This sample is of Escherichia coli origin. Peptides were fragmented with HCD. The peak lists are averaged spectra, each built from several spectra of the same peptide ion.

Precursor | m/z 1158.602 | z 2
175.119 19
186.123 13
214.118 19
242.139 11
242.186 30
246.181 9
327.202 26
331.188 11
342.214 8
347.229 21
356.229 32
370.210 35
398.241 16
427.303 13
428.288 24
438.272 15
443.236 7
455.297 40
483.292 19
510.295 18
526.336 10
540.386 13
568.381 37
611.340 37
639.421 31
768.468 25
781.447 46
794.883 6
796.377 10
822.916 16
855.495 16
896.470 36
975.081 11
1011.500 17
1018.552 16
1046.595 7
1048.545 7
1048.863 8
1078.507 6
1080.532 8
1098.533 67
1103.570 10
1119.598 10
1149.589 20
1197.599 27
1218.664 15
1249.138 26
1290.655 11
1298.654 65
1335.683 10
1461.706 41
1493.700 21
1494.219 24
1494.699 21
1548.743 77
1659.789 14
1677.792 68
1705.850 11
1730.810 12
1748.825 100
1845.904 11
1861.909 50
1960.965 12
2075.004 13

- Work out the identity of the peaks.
  246.181	y2 +VK
347.229	y3 +T
510.295	y4 +Y
611.340	y5 +T
781.447	y7 +GI
896.470	y8 +D
1011.500	y9 +D
1098.533	y10 +S
1197.599	y11 +V
1298.654	y12 +T
1461.706	y13 +Y
1548.743	y14 +S
1677.792	y15 +E
1748.825	y16 +A
1861.909	y17 +L
1960.965	y18 +V
2075.004	y19 +N
242.186	b2 +LK
356.229	b3 +N
455.297	b4 +V
568.381	b5 +L
639.421	b6 +A
768.468	b7 +E
855.495	b8 +S
1018.552	b9 +Y
1119.598	b10 +T
1218.664	b11 +V
1705.850	b16
1080.532	y10-H2O
1659.789	y15-H2O
1730.810	y16-H2O
438.272	b4-NH3
427.303	a4
540.386	a5
1149.589	precursor-H2O++
186.123	internal-NV-CO
214.118	internal-NV
327.202	internal-NVL
342.214	internal-KNV
398.241	internal-NVLA

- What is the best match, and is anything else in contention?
  LKNVLAESYTVSDDGITYTVK
P(correct): 99%

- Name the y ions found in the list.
  y2, y3, y4, y5, y7, y8, y9, y10, y11, y12, y13, y14, y15, y16, y17, y18 and y19.

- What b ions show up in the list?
  b2, b3, b4, b5, b6, b7, b8, b9, b10, b11 and b16.

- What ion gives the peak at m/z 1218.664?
  The ion observed at m/z 1218.664 is b11. It represents the first 11 residues (LKNVLAESYTV), charge 1+.